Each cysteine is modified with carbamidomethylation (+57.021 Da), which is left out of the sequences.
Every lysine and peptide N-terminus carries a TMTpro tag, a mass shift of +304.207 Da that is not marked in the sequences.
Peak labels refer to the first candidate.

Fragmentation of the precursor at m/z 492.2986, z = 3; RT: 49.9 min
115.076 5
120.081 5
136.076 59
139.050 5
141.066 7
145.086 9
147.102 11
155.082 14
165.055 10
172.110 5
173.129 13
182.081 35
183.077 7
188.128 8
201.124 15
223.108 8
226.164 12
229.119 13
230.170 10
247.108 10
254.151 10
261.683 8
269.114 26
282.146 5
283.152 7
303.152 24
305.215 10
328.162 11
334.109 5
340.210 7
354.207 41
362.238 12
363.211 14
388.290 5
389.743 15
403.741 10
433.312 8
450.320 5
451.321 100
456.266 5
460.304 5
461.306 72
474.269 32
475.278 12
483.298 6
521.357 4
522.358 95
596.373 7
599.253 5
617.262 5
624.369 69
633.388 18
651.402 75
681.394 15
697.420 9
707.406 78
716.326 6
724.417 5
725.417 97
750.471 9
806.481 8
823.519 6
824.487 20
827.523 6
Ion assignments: 136.076 [imm(Y)] | 173.129 [internal-TV-28] | 201.124 [internal-TV] | 226.164 [y1^2+] | 229.119 [internal-VE] | 261.683 [y2^2+] | 305.215 [cleaved tag] | 362.238 [b1] | 433.312 [a2] | 451.321 [y1] | 461.306 [b2] | 522.358 [y2] | 596.373 [a3] | 624.369 [b3] | 633.388 [y3-18] | 651.402 [y3] | 697.420 [a4] | 707.406 [b4-18] | 725.417 [b4] | 750.471 [y4] | 806.481 [b5-18] | 824.487 [b5]
Peptide: GVYTVEAK
Confidence in the match: near certain
Close rivals: none
PTMs: only the fixed ones; Molecular formula: C55[13C]14H113N11[15N]4O19; Intensity explained: 64%; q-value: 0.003

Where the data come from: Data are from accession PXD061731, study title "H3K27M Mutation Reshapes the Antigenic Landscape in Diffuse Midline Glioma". The sample comes from Homo sapiens. Conditions of this sample: strain: BT245; material: cells; genotype: H3K27M mutant (parental); health: diffuse midline glioma, H3K27-altered; treatment: untreated; medium: tumour stem medium; extract: HLA class I immunoprecipitation (W6/32). Proteolysis was carried out with trypsin. Setup: Orbitrap Exploris 480, HCD.